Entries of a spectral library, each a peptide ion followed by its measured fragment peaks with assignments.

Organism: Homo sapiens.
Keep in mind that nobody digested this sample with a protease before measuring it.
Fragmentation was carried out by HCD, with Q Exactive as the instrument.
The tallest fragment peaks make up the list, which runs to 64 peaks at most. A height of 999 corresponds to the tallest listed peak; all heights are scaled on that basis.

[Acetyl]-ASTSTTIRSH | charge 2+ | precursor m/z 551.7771
116.0706 37
125.0709 32
129.1021 155
136.0755 32
143.0813 190
156.0766 212 y1
161.0919 166 int(ST-CO)
171.0763 154 int(ST-H2O)
175.1190 39
183.0764 71 b2-H2O
189.0870 129 int(ST)
201.0870 163 b2
238.1185 38
240.0979 54
243.1088 85 y2
256.1292 95
258.1085 75
266.1134 104
284.1241 378 b3-H2O
302.1347 89 b3
348.6931 43 y6-H2O++
353.1456 96
357.6982 89 y6++
371.1560 190 b4-H2O
383.2039 83
399.2096 167 y3
401.2144 185 y7++
433.7280 57
442.7332 30 y8-H2O++
451.7379 191 y8++
454.1916 38
472.2020 50 b5-H2O
477.2437 220
486.2473 65 y9-H2O++
493.8194 32
495.2535 256 y9++
502.3116 35
502.8127 43
512.2935 218 y4
519.7978 34
523.3366 104
524.7618 58
533.7668 202
542.2952 40
542.7720 112 prec-H2O++
555.2397 41
573.2507 47 b6-H2O
577.3306 44
613.3412 463 y5
664.3624 59
673.3766 35
696.3781 33 y6-H2O
714.3891 684 y6
765.4014 109
783.4106 59 y7-H2O
784.4014 32 y7-NH3
788.4042 59
801.4208 999 y7
860.4490 66 b8
902.4690 247 y8
919.4828 39 a9
947.4792 85 b9
953.4777 36
989.5010 120 y9
Est. probability: 99%

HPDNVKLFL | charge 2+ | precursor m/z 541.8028
120.0805 825 imm F
129.1019 276
132.1016 83 y1
136.0754 577
138.0658 53
153.1019 62
159.0914 97
165.0544 500
166.0524 120
181.0975 63
182.0810 999
188.0706 73
233.1647 229
234.1345 55
235.1188 164 b2
245.0952 253
261.1596 142 y2-H2O
279.1700 260 y2
295.1651 237
298.1363 95
327.1291 55 int(PDN)
360.1217 94
369.6750 55
380.6760 98
393.7150 143 b7-H2O++
394.6725 49
402.7220 92 b7++
410.7081 49
419.7134 68
426.1929 62
444.1425 75
453.2525 51
462.2580 117
473.2747 81 y8++
476.2543 117 b8++
477.1968 82
485.1810 57
524.1925 106
532.7972 143 prec-H2O++
563.2561 105 b5
577.2731 81
580.2847 62
595.2606 64
613.2753 95
623.2592 351
641.2700 440
649.3643 64
659.2977 49
667.3777 98 int(PDNVKL)
673.3389 116 b6-H2O
691.3503 82 b6
706.3320 72
724.3387 177
742.3300 65
760.3445 157
770.3274 322
786.4257 91 b7-H2O
788.3385 708
804.4349 63 b7
814.4481 63
837.4230 80
883.4145 51
901.4239 147
945.5392 84 y8
Est. probability: 99%

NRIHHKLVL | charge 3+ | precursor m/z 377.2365
120.0807 349
129.1021 713
130.0861 141
132.1017 595 y1
136.0755 999
147.1126 85
156.0767 317
157.1083 92
175.1190 185
183.1129 246
197.1286 77
199.1806 68
225.6631 77
247.1538 140
249.1597 195
254.1251 69 b2-NH3
266.1625 75
270.1925 220
271.1511 120 b2
287.2192 127
292.6669 153
294.5127 69
324.2069 390
327.1960 208
336.1823 81
338.1940 99
338.5493 90
339.1663 65
339.1965 113
341.7098 90
342.2013 70
353.2300 85
356.5528 108
361.9016 120
362.7105 72
362.7384 106
363.7220 331
384.2372 68 b3
391.1934 109
393.7278 376 b6++
398.2513 142
410.2510 376
426.2361 74
426.6932 80
434.2480 102
434.7510 161
436.2723 69
441.2636 240 b7-H2O++
450.2703 326 b7++
459.7851 316
476.7601 112
478.2761 78
481.7512 75
484.7723 150
485.2743 418
485.8144 65
490.2582 110
499.2685 261
499.8085 145 b8++
521.2943 250 b4
526.3101 90
531.2903 73
658.3528 121 b5
675.3823 94
Est. probability: 99%

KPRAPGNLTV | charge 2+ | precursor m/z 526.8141
110.0712 505
118.0861 129 y1
120.0806 131
129.1021 661
132.1017 122
136.0755 195
154.0498 112
171.0764 85
171.1128 67
173.1283 67
199.0712 80
201.1235 127 y2-H2O
215.1390 104 int(LT)
219.1340 735 y2
226.1548 68 b2
229.1547 168
235.0747 89
352.6952 102 b7-NH3++
361.2091 305 b7++
395.2404 175
403.7535 594
408.7450 68 b8-H2O++
409.2374 139 b8-NH3++
410.2655 85
417.7508 999 b8++
419.2700 80
437.2604 87
437.7674 70
445.7642 161
446.2592 99 y4
450.7564 97
453.2935 89 b4
454.2768 205
459.2693 303 b9-H2O++
459.7643 186 b9-NH3++
468.2748 741 b9++
469.2598 132
477.2827 74
485.7710 70
494.7747 299
499.2982 78
509.2930 74
513.2808 102
516.2673 147
517.8094 320 prec-H2O++
521.6357 138
615.3359 175
662.3820 111
671.4203 112
704.3815 77 b7-NH3
706.3992 97
721.4101 483 b7
724.4471 161
733.9217 71
735.9316 107
743.3956 171
790.4811 160
806.5002 370 a8
817.4683 74 b8-NH3
818.4886 193
822.4609 88
834.4949 613 b8
917.5309 76 b9-H2O
924.5265 305 y9
Est. probability: 99%